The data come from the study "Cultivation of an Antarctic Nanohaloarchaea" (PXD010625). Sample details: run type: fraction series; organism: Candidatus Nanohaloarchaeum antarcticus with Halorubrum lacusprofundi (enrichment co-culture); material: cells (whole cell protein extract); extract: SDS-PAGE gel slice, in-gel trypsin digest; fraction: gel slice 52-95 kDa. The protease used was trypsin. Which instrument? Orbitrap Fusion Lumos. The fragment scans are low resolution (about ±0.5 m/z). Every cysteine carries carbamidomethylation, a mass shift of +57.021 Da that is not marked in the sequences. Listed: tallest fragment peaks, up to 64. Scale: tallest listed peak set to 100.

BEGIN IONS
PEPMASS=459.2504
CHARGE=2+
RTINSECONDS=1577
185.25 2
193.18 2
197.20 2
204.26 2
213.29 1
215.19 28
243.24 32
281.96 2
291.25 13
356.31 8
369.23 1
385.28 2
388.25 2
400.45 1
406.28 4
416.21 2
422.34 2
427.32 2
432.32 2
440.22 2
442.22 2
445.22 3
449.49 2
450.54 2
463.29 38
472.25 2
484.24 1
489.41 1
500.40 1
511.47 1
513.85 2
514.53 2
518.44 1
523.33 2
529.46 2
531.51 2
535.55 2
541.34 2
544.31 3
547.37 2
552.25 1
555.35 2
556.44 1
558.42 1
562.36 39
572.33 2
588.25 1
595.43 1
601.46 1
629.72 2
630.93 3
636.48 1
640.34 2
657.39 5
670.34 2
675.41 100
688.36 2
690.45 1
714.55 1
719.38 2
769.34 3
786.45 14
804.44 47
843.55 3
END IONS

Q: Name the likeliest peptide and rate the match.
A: IELVGDSGK 99%

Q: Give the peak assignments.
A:
204.26: y2
215.19: a2
243.24: b2
281.96: y6++
291.25: y3
356.31: b3
406.28: y4
427.32: a4
445.22: y5-H2O
463.29: y5
544.31: y6-H2O
562.36: y6
657.39: y7-H2O
675.41: y7
786.45: y8-H2O
804.44: y8

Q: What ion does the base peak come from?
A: At m/z 675.41: y7, corresponding to the last 7 residues (LVGDSGK), charge 1+.

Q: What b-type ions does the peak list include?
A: b2 and b3.